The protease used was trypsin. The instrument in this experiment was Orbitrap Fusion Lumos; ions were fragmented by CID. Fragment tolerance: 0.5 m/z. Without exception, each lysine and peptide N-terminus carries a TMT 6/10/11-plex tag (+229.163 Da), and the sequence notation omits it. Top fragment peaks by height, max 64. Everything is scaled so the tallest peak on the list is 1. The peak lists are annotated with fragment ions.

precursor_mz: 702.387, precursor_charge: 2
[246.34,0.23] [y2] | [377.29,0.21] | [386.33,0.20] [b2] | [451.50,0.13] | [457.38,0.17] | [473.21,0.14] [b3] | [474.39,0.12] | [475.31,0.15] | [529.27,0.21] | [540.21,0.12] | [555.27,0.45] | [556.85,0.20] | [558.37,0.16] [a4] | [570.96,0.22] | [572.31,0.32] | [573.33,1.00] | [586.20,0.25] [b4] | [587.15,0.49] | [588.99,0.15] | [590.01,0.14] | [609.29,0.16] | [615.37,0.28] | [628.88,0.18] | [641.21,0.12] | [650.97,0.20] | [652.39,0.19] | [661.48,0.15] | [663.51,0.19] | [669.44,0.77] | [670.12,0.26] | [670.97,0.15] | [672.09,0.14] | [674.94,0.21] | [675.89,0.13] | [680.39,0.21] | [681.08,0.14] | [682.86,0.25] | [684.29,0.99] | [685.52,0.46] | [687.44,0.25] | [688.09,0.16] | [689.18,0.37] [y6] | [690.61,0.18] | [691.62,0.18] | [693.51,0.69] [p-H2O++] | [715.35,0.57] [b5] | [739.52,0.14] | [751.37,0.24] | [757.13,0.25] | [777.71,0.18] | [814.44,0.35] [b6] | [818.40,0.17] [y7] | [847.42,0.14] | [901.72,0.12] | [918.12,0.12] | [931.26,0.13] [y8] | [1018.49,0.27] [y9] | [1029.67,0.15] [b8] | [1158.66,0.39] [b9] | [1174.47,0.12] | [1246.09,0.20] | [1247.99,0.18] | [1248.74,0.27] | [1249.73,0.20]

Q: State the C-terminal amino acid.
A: Arginine, written R.

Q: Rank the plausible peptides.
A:
- GVSLEVSQEAR (99%)

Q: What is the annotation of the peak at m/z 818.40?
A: m/z 818.40 = y7; the last 7 residues (EVSQEAR), charge 1+.